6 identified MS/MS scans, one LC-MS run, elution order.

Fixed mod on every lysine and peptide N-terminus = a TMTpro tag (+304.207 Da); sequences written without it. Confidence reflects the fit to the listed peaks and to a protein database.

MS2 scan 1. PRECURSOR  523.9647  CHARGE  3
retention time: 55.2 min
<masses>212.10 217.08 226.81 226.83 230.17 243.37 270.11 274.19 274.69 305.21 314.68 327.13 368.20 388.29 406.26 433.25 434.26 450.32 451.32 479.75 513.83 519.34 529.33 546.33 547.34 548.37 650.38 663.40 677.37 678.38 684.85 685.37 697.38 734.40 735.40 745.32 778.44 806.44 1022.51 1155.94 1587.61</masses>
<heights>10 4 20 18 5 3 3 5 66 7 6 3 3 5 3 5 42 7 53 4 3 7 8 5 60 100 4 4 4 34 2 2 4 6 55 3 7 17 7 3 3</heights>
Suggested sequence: EIMGATDPK [high]
Assignments: internal-TD (217.08), y2^2 (274.69), intact tag (305.21), a1 (406.26), b1 (434.26), y1 (451.32), a2 (519.34), b2-H2O (529.33), b2 (547.34), y2 (548.37), a3 (650.38), y3 (663.40), b3 (678.38), b4 (735.40), a5 (778.44), b5 (806.44), b7 (1022.51)

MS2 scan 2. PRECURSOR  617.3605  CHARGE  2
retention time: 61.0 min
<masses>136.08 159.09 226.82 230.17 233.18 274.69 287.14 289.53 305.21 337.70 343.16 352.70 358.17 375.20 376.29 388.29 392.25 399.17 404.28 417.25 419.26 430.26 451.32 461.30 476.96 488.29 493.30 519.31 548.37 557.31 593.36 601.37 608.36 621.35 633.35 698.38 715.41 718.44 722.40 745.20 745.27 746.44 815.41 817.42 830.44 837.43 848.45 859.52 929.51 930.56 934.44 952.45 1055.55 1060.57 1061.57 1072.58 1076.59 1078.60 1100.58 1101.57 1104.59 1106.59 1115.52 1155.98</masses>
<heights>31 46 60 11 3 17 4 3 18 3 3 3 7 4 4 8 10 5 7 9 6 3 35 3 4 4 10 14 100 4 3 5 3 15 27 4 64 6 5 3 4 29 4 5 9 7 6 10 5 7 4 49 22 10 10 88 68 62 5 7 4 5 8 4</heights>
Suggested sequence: VDNILAER [fairly high]
Assignments: y2-NH3 (287.14), intact tag (305.21), internal-DNI (343.16), y3-NH3 (358.17), y3 (375.20), a1 (376.29), b1 (404.28), y4 (488.29), b2 (519.31), y5 (601.37), precursor-H2O^2 (608.36), b3 (633.35), y6-NH3 (698.38), y6 (715.41), a4 (718.44), b4 (746.44), y7 (830.44), b5 (859.52), b6 (930.56)

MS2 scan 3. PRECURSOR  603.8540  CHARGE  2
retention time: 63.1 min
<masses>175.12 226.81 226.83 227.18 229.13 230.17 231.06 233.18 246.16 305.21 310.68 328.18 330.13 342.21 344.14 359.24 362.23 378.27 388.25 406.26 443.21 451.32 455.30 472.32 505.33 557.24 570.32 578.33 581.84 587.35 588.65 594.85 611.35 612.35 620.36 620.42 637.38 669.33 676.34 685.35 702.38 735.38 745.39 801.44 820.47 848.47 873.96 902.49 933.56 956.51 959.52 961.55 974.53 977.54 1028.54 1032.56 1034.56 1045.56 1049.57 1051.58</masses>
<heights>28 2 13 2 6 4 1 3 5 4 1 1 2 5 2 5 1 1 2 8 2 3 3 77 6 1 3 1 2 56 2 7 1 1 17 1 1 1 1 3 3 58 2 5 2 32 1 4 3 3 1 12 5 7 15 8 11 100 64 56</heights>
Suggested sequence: TVDDLLAR [high]
Assignments: y1 (175.12), internal-LL (227.18), y2-NH3 (229.13), internal-DD (231.06), y2 (246.16), intact tag (305.21), internal-VDD (330.13), y3-NH3 (342.21), internal-DDL (344.14), y3 (359.24), a1 (378.27), b1 (406.26), internal-VDDL (443.21), y4-NH3 (455.30), y4 (472.32), b2 (505.33), y5-NH3 (570.32), y5 (587.35), precursor-H2O^2 (594.85), b3 (620.36), y6-NH3 (685.35), y6 (702.38), b4 (735.38), y7 (801.44), a5 (820.47), b5 (848.47), a6 (933.56), b6 (961.55)

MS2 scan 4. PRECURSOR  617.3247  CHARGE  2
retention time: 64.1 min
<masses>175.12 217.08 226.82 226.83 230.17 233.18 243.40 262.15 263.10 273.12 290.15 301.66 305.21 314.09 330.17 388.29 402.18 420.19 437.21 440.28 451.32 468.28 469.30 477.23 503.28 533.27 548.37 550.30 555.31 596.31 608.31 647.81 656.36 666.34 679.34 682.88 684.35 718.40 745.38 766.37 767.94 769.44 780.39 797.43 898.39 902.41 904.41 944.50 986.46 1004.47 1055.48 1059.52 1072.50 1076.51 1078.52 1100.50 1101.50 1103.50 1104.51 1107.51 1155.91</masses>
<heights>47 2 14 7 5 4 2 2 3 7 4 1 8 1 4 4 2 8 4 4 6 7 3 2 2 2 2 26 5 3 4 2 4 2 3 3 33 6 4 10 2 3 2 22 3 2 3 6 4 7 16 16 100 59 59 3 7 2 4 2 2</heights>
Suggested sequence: YSELFDR [high]
Assignments: y1 (175.12), y2-NH3 (273.12), y2 (290.15), intact tag (305.21), internal-SEL (330.17), y3-NH3 (420.19), y3 (437.21), a1 (440.28), b1 (468.28), internal-SELF (477.23), y4-NH3 (533.27), y4 (550.30), b2 (555.31), precursor-H2O^2 (608.31), a3 (656.36), b3-H2O (666.34), y5 (679.34), b3 (684.35), y6 (766.37), a4 (769.44), b4 (797.43), b5 (944.50), b6 (1059.52)

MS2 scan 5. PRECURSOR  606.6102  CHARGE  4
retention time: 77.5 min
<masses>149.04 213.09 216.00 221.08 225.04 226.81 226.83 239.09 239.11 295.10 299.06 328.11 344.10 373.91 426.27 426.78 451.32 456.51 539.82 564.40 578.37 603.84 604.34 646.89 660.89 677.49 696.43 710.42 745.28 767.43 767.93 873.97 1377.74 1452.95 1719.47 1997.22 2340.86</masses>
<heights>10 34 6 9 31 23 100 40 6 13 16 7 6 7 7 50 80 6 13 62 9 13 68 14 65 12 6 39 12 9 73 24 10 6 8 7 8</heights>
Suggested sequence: KDPEELVDPDILK [high]
Assignments: internal-DP (213.09), internal-DPD (328.11), b2^2 (426.78), y1 (451.32), b4^2 (539.82), y2 (564.40), b5^2 (604.34), b6^2 (660.89), y3 (677.49), b7^2 (710.42), b8^2 (767.93), b10^2 (873.97)

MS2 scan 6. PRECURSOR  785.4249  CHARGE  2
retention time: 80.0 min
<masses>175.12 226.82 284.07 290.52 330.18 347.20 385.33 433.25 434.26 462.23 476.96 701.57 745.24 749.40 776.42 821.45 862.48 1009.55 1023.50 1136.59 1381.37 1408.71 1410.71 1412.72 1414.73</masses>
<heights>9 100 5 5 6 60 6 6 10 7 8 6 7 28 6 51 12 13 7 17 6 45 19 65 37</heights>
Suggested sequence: EISDIFVDATR [high]
Assignments: y1 (175.12), y3-NH3 (330.18), y3 (347.20), b1 (434.26), y4 (462.23), b4 (749.40), precursor-H2O^2 (776.42), y7 (821.45), b5 (862.48), b6 (1009.55), y9 (1023.50), y10 (1136.59)

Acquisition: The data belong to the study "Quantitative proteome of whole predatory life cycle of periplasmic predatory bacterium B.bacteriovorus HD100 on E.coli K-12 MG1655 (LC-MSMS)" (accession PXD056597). The sample derives from Bdellovibrio bacteriovorus HD100. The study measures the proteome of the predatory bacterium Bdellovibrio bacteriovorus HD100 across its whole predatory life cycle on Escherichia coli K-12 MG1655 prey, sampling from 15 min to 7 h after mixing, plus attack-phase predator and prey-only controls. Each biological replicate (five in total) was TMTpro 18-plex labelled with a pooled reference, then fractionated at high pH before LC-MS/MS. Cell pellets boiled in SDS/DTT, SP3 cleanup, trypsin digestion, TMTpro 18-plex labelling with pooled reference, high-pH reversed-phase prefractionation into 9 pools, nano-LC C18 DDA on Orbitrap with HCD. Sample conditions: strain: HD100 and K-12 MG1655; material: cell pellet; genotype: wild type; medium: Ca/HEPES buffer. Proteins were subjected to digestion with trypsin. Mass spectrometer used: Orbitrap Fusion Lumos.